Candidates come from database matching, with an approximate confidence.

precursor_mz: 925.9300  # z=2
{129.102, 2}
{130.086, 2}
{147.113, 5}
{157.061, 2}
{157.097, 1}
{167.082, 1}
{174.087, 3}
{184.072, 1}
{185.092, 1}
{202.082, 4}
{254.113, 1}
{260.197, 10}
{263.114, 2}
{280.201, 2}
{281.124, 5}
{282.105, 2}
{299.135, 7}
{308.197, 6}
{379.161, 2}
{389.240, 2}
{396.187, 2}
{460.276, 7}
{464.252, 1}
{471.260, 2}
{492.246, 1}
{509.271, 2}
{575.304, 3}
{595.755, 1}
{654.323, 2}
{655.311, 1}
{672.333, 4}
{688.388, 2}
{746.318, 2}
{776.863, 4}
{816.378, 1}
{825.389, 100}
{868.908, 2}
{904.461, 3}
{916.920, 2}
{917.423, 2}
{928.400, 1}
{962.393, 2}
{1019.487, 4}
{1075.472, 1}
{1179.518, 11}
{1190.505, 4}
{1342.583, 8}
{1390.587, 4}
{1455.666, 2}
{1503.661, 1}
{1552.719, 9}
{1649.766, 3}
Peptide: NSPPLYC(+57.02)DSEIDAELK (confidence 99%)
Monoisotopic mass: 1849.8404 Da
Precursor error: +2.7 ppm
Matched intensity: 91%
Bond coverage: 14 of 15
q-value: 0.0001
From protein: Vitamin D-binding protein (GC, P02774)
Residues: 456-471
Precursor neutral mass: 1849.845 Da
Specificity: one end was not made by the enzyme
Order not shown by the fragments: S9-E10
Peak identities:
{129.102, 2} y1-H2O
{130.086, 2} y1-NH3
{147.113, 5} y1
{157.061, 2} ?
{157.097, 1} internal SP-CO
{167.082, 1} internal SP-H2O
{174.087, 3} a2
{184.072, 1} b2-H2O
{185.092, 1} internal SP
{202.082, 4} b2
{254.113, 1} ?
{260.197, 10} y2
{263.114, 2} ?
{280.201, 2} ?
{281.124, 5} b3-H2O
{282.105, 2} b3-NH3
{299.135, 7} b3
{308.197, 6} internal PPL
{379.161, 2} b4-NH3
{389.240, 2} y3
{396.187, 2} b4
{460.276, 7} y4
{464.252, 1} ?
{471.260, 2} internal PPLY
{492.246, 1} b5-NH3
{509.271, 2} b5
{575.304, 3} y5
{595.755, 1} ?
{654.323, 2} b6-H2O
{655.311, 1} b6-NH3
{672.333, 4} b6
{688.388, 2} y6
{746.318, 2} internal PPLYC(+57.02)D
{776.863, 4} y13^2
{816.378, 1} y14-H2O^2
{825.389, 100} y14^2
{868.908, 2} y15^2
{904.461, 3} y8
{916.920, 2} parent-H2O^2
{917.423, 2} parent-H2O^2 isotope
{928.400, 1} ?
{962.393, 2} ?
{1019.487, 4} y9
{1075.472, 1} ?
{1179.518, 11} y10
{1190.505, 4} ?
{1342.583, 8} y11
{1390.587, 4} ?
{1455.666, 2} y12
{1503.661, 1} ?
{1552.719, 9} y13
{1649.766, 3} y14

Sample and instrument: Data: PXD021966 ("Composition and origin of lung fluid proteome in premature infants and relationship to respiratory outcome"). The biological source of the sample is Homo sapiens. enzyme=trypsin. Instrument and fragmentation method: Q Exactive, HCD.